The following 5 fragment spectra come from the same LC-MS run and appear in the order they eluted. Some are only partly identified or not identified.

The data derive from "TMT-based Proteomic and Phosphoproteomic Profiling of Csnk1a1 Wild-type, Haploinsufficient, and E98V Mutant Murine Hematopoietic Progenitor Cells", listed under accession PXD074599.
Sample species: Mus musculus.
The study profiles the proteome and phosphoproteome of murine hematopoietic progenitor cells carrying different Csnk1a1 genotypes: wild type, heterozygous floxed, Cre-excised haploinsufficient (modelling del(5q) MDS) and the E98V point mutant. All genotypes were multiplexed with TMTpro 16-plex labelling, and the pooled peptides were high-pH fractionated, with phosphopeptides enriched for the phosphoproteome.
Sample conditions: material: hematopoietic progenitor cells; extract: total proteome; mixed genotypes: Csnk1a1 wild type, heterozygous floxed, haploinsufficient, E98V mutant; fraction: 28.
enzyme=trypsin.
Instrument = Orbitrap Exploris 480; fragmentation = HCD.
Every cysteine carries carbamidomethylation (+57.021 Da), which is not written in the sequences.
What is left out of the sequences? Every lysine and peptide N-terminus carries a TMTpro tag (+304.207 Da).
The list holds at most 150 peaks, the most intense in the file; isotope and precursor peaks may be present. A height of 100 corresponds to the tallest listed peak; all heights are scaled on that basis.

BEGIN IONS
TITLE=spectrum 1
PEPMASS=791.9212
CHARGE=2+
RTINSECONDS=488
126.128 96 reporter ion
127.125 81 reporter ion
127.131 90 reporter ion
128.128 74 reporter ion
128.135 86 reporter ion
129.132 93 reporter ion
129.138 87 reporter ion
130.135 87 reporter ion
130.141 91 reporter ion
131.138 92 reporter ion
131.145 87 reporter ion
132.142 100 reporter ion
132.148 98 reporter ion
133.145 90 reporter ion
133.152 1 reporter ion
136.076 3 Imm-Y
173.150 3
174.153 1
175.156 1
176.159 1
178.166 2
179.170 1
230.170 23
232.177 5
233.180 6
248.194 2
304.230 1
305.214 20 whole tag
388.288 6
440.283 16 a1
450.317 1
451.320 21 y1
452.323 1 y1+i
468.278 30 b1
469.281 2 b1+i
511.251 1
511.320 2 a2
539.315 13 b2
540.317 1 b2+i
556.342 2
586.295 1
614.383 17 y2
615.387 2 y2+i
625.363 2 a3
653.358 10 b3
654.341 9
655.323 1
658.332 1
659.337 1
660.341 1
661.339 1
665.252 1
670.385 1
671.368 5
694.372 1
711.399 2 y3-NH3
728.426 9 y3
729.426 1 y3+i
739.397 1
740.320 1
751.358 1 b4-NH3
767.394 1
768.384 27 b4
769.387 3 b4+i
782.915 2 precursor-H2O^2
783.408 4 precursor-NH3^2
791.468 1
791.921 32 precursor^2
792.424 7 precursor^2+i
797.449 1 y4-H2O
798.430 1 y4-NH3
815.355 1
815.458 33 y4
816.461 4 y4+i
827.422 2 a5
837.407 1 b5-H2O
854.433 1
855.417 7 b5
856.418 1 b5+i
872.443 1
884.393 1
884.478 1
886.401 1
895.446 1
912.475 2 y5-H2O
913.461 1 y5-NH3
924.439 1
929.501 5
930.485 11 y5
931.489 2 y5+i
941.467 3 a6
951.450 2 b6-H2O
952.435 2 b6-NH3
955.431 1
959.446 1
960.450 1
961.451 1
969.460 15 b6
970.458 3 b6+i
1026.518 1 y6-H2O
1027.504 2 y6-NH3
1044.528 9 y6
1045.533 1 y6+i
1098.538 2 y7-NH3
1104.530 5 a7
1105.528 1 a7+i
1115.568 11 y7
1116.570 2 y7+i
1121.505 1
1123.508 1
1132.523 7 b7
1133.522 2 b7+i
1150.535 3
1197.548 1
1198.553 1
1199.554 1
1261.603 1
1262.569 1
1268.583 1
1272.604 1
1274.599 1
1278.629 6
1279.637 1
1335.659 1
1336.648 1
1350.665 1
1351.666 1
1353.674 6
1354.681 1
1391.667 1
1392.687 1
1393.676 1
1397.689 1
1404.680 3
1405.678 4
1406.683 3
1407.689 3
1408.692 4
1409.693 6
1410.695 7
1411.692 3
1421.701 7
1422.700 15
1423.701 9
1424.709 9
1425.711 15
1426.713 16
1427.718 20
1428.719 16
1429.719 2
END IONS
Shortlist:
#1 YANN[Deamidated]SNYK	confident, 98%
Chemical formula: C58[13C]14H109N13[15N]4O22 | Order taken from the database: none

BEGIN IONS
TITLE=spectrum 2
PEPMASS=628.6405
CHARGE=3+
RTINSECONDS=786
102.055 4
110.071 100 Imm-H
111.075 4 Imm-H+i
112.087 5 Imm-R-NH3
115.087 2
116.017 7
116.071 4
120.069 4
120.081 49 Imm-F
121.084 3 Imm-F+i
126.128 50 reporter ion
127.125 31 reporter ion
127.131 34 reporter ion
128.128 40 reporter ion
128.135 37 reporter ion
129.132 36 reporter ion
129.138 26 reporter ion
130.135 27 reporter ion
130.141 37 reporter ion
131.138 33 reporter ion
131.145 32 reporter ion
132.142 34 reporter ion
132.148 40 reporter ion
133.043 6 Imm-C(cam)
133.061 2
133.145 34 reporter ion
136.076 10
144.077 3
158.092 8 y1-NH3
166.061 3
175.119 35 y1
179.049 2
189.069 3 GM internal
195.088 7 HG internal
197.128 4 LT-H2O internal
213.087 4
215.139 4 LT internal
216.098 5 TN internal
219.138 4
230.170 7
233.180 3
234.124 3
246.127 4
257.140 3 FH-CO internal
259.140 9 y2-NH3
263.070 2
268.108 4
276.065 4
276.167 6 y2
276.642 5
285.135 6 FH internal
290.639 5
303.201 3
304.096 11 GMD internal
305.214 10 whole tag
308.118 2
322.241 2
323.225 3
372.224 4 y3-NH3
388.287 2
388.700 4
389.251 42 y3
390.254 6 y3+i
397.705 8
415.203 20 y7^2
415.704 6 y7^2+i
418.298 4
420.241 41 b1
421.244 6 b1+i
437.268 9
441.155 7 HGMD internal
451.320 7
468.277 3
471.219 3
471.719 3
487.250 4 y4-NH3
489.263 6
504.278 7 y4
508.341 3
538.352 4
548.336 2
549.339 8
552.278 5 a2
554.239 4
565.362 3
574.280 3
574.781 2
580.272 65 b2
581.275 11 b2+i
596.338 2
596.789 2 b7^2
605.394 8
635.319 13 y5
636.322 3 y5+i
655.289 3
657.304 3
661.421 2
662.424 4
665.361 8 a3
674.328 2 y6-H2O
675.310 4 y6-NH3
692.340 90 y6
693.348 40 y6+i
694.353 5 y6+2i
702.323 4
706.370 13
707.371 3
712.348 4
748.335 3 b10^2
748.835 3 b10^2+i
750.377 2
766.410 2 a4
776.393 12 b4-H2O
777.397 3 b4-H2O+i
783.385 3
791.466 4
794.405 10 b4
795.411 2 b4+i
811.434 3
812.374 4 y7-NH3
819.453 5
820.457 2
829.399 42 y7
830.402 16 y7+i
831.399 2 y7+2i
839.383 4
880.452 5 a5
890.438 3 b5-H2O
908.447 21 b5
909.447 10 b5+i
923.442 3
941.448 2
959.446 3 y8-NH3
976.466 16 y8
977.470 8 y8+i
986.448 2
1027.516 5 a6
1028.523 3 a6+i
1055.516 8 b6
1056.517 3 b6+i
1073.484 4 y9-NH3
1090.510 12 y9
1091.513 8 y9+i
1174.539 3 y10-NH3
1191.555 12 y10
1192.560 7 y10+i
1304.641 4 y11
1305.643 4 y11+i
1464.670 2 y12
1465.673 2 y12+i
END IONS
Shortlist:
#1 N[Deamidated]CLTNFHGMDLTR	confident, 99%
Chemical formula: C73[13C]7H127N21[15N]2O25S2 | Order taken from the database: none

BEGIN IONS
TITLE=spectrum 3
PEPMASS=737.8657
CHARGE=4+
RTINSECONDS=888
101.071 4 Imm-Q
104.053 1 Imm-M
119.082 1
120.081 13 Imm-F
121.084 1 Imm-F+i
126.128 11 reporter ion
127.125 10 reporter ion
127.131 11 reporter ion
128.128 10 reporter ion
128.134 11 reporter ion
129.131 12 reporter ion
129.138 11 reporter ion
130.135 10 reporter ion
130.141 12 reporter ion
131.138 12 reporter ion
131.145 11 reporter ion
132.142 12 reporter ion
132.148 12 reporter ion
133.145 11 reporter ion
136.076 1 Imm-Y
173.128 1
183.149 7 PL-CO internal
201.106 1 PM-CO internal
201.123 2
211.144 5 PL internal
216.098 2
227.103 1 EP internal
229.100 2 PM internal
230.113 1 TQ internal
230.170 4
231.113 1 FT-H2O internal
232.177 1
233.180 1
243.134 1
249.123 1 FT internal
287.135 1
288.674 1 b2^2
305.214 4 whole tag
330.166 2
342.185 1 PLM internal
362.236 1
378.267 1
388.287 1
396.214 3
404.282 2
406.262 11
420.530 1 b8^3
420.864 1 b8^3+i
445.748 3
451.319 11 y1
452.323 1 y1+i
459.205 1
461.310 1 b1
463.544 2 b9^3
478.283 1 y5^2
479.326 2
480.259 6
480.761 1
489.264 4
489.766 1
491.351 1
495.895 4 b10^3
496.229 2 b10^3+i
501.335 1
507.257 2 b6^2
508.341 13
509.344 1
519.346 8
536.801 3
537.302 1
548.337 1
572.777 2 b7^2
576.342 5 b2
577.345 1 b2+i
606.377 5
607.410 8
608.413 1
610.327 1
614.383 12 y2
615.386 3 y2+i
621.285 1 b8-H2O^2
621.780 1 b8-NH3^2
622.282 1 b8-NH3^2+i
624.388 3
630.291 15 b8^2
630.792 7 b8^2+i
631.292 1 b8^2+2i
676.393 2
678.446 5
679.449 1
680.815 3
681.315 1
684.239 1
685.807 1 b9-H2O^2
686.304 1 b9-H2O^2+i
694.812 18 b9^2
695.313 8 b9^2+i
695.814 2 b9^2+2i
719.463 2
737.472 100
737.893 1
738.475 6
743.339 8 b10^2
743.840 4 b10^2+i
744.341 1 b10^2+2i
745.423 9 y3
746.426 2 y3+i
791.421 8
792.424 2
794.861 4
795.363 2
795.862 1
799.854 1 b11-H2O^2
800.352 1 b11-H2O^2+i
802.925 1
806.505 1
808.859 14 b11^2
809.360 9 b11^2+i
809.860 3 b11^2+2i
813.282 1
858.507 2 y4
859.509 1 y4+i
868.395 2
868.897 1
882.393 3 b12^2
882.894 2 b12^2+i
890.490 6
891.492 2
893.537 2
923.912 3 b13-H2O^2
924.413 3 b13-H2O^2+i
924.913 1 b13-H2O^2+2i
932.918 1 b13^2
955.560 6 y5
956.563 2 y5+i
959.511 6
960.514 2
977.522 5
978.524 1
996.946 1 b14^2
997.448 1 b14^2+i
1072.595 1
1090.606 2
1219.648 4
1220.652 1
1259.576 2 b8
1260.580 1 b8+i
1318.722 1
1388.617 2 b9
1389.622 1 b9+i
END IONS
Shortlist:
#1 RN[Deamidated]GHNEMDEPMFTQPLMYK via the M+1 peak	tentative, 50%
#2 another sequence or form	tentative, 50%

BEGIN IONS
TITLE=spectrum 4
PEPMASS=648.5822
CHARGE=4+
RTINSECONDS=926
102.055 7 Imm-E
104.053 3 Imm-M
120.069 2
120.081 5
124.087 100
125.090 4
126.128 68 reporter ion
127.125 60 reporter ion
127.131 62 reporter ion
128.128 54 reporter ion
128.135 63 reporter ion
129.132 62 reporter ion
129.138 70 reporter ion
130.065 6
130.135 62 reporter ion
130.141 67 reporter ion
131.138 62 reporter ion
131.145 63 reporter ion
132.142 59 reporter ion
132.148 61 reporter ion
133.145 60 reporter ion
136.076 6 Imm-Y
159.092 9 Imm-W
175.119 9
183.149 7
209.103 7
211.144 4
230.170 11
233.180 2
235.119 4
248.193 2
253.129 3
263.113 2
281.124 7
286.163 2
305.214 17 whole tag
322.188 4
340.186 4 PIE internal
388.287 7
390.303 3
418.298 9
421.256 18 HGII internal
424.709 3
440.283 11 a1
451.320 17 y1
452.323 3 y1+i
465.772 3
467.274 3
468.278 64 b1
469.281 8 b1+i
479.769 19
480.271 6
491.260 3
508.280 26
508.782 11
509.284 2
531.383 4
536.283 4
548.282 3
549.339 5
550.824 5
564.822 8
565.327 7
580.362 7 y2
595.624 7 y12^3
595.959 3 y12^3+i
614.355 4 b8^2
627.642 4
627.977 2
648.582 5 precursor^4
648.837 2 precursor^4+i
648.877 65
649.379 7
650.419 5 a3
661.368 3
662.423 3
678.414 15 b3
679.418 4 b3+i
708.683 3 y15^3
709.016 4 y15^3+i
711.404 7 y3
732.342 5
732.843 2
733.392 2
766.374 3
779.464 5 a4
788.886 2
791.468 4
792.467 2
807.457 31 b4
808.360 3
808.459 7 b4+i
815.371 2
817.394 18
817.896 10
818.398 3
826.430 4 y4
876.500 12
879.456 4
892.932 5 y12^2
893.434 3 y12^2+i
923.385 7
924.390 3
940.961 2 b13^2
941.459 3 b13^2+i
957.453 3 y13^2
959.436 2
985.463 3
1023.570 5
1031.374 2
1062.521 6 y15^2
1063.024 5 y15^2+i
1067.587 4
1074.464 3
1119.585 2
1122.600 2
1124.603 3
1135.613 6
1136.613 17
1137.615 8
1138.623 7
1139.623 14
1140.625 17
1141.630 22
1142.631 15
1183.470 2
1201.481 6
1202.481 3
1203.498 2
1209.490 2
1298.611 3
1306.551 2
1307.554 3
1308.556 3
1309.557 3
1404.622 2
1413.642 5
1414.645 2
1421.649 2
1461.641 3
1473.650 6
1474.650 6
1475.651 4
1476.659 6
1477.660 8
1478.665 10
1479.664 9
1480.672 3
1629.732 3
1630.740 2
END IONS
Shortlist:
#1 YPIEHGIITNWDDMEK with a sodium ion in place of a proton (+21.982 Da); the site is not settled	fairly confident, 90%

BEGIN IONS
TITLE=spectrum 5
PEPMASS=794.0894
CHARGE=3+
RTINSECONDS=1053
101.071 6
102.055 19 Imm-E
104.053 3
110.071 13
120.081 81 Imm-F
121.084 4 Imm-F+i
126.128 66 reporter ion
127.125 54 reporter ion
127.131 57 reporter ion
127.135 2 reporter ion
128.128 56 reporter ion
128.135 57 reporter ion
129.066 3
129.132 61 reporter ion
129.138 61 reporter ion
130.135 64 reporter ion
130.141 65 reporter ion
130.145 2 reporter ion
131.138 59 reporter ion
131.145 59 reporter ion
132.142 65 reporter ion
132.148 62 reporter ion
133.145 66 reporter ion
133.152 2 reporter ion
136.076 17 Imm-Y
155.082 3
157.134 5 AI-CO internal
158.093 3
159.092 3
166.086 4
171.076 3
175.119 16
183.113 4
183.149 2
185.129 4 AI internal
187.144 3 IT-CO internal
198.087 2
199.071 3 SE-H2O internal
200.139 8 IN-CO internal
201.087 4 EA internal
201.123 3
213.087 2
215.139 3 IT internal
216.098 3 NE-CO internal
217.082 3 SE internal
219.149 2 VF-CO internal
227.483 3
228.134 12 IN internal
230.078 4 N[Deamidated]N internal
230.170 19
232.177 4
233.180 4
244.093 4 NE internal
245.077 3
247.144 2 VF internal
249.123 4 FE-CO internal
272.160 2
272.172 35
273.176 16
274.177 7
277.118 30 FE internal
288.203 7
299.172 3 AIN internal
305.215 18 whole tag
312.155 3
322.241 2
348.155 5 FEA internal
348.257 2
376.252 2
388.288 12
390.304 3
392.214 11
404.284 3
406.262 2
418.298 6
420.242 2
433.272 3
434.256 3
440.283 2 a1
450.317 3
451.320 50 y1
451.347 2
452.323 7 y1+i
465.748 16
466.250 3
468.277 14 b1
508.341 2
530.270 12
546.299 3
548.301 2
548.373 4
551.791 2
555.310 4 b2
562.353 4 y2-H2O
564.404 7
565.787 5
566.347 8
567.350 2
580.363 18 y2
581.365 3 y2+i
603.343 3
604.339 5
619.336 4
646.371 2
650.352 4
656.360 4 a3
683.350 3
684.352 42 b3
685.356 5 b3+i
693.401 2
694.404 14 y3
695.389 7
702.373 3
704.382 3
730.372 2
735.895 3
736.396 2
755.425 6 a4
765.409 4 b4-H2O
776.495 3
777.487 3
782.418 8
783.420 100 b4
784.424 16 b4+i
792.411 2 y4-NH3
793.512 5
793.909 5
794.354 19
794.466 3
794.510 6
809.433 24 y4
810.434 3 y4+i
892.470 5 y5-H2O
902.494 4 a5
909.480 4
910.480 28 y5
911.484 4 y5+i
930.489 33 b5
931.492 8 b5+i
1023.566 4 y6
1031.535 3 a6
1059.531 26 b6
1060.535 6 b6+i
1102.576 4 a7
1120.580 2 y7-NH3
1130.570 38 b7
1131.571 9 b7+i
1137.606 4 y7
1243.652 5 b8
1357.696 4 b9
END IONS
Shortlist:
#1 YSEVFEAINITN[Deamidated]NEK	tentative, 60%
#2 YSEVFEAINITNN[Deamidated]EK	tentative, 40%
The doubt is over which residue is modified.
Protein's organism: Mus musculus